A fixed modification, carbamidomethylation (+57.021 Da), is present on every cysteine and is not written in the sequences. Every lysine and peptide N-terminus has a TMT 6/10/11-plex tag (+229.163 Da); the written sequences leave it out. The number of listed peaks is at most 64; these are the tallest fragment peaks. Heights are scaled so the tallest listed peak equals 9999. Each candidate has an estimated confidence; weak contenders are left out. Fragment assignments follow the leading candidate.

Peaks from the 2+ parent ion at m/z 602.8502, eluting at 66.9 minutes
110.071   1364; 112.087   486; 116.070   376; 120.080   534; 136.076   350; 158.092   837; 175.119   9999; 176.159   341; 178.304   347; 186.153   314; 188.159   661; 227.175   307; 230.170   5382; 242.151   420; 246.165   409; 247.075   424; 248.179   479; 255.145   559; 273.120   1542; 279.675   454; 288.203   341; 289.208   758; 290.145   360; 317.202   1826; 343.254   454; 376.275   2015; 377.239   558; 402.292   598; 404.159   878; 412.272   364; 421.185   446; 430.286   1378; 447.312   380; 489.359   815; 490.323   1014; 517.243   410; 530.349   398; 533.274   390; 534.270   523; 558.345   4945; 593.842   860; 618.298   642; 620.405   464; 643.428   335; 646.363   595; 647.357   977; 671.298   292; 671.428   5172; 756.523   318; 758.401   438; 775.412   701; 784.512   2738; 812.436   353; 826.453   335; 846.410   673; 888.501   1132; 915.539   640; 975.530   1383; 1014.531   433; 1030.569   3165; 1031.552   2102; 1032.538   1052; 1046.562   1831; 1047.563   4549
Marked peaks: 175.119 y1+ +R; 290.145 y2+ +D; 421.185 y3+ +M; 534.270 y4+ +L; 647.357 y5+ +L; 775.412 y6+ +Q; 888.501 y7+ +L; 317.202 b1+ +S; 430.286 b2+ +L; 558.345 b3+ +Q; 671.428 b4+ +L; 784.512 b5+ +L; 158.092 y1-NH3+; 273.120 y2-NH3+; 404.159 y3-NH3+; 517.243 y4-NH3+; 412.272 b2-H2O+; 289.208 a1+; 402.292 a2+; 530.349 a3+; 593.842 prec-H2O++; 227.175 int(LL); 242.151 int(LQ); 247.075 int(MD); 112.087 immonium R-NH3; 230.170 intact tag
Likeliest peptide: SLQLLMDR (confidence 99%)
Calculated monoisotopic mass: 1203.6848 Da | Precursor error: +0.8 ppm | Explained intensity: 58% | Protein match: Eukaryotic translation initiation factor 3 subunit H (Eif3h, Q91WK2) | Location: 242-249 | Order taken from the database: none

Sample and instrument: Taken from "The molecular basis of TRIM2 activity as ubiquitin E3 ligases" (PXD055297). The study covers Homo sapiens and Mus musculus. Recorded for this sample: method: TMT isobaric labelling, high pH reversed-phase fractionation, nanoLC-MS/MS DDA; fraction: fraction 3. The proteins had been digested by trypsin. Fragmentation mode: HCD.